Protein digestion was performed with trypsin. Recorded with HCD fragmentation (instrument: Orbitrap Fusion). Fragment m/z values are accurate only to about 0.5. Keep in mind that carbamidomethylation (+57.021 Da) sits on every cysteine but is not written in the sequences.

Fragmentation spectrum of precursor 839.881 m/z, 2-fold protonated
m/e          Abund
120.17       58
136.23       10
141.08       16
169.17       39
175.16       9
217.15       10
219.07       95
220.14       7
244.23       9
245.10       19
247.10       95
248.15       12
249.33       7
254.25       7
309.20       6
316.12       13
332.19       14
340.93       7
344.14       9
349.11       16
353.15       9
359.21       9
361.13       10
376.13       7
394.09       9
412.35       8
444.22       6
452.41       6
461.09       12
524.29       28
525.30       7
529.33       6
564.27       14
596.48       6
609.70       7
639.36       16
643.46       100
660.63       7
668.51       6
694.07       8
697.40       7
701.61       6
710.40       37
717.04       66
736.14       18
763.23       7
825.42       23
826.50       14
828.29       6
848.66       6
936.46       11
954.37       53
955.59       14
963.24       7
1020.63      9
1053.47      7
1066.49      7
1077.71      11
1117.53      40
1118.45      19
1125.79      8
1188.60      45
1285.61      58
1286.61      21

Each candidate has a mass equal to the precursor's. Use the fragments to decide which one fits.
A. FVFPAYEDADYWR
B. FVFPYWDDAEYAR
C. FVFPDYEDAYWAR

Option A. A count of matched b and y ions gives 14 for A, 9 for B and 7 for C.

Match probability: 99%
Interpreted peaks: 136.23 [immonium Y]; 175.16 [y1]; 219.07 [a2]; 247.10 [b2]; 344.14 [y2-17]; 361.13 [y2]; 376.13 [b3-18]; 524.29 [y3]; 525.30 [y3 iso1]; 639.36 [y4]; 643.46 [y10(2+)]; 697.40 [a6]; 710.40 [y5]; 717.04 [y11(2+)]; 825.42 [y6]; 826.50 [y6 iso1]; 936.46 [y7-18]; 954.37 [y7]; 1117.53 [y8]; 1118.45 [y8 iso1]; 1188.60 [y9]; 1285.61 [y10]; 1286.61 [y10 iso1]